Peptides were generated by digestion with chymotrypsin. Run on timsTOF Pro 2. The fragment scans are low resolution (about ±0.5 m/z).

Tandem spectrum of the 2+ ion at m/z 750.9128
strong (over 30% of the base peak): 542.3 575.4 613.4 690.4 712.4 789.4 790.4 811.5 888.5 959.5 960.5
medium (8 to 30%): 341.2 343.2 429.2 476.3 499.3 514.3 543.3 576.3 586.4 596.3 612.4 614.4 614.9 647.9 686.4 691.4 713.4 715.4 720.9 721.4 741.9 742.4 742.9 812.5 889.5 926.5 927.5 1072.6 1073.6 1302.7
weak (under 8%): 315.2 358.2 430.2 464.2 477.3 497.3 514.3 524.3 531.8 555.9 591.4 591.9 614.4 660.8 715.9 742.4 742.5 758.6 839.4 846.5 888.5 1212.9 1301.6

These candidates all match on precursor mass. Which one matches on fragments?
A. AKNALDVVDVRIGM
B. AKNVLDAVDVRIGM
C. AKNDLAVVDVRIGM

AKNDLAVVDVRIGM, option C.

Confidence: confident
Interpreted peaks: 429.2 b4; 430.2 b4 13C; 476.3 y4; 477.3 y4 13C; 514.3 a5; 524.3 b5-H2O; 542.3 b5; 575.4 y5; 576.3 y5 13C; 591.4 b11 2+; 596.3 b6-NH3; 613.4 b6; 614.4 b6 13C; 647.9 b12 2+; 690.4 y6; 691.4 y6 13C; 712.4 b7; 713.4 b7 13C; 715.4 y13 2+; 741.9 parent-H2O 2+; 789.4 y7; 790.4 y7 13C; 811.5 b8; 812.5 b8 13C; 888.5 y8; 926.5 b9; 927.5 b9 13C; 959.5 y9; 960.5 y9 13C; 1072.6 y10; 1073.6 y10 13C; 1301.6 y12